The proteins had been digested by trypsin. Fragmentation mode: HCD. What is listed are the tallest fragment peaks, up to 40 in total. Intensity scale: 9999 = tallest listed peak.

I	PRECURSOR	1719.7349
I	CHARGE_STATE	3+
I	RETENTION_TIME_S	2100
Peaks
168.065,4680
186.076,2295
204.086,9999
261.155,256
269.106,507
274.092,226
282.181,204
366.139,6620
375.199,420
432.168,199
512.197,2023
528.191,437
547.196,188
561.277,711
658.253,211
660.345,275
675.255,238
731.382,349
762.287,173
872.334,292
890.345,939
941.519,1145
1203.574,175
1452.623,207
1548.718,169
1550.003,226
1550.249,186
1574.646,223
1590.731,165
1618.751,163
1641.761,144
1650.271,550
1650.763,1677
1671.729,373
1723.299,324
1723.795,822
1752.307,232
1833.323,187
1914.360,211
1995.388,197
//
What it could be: {"MHYDQSQPPYYNVTAM(+15.99)NVPIAVWNGGK, glycosylated (about 2061 Da of glycan, composition uncertain)": "very likely, 90%"}
Observed mass: 5156.183 Da
Explained peaks: 168.065 is HexNAc-2H2O, 186.076 is HexNAc-H2O, 204.086 is HexNAc, 261.155 is y3, 269.106 is b2, 282.181 is int PIA, 366.139 is HexHexNAc, 375.199 is y4, 432.168 is b3, 512.197 is HexHexNAcFuc, 528.191 is Hex2HexNAc, 547.196 is b4, 561.277 is y5, 660.345 is y6, 675.255 is b5, 731.382 is y7, 762.287 is b6, 872.334 is b7-H2O, 890.345 is b7, 941.519 is y9, 1548.718 is Y0^2, 1650.271 is Y1^2, 1650.763 is Y1^2 isotope, 1723.299 is Y1+Fuc^2, 1723.795 is Y1+Fuc^2 isotope